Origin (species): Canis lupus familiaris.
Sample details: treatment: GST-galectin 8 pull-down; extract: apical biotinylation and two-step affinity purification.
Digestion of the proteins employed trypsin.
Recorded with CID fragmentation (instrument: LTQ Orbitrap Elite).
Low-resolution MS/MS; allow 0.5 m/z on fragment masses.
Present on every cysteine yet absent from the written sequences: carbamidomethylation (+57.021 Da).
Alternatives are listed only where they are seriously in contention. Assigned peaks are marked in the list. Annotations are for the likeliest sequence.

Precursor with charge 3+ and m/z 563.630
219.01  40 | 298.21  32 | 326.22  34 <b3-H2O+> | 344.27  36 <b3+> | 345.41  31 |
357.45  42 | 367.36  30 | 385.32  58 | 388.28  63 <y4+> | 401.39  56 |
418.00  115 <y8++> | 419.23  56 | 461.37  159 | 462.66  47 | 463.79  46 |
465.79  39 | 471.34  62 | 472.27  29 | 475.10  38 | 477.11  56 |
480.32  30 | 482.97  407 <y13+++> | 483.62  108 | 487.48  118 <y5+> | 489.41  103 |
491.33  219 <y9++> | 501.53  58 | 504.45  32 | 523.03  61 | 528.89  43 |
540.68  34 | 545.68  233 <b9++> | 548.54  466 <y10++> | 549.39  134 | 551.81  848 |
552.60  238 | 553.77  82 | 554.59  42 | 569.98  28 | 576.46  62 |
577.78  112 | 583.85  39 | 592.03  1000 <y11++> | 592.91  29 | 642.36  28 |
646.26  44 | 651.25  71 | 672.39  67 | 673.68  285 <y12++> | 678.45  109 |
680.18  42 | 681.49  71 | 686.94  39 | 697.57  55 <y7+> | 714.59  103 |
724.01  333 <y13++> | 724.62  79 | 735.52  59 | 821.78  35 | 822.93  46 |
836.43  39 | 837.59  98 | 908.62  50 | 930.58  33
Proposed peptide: ELTYSNFHPLVVGGR (prob. 99%)
PTMs: none; Elemental formula: C77H117N21O22; Theoretical neutral mass: 1687.8682 Da; Cleavages seen: 10 of 14; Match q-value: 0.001; Residues the ladder does not order: E1-L2, V12-R15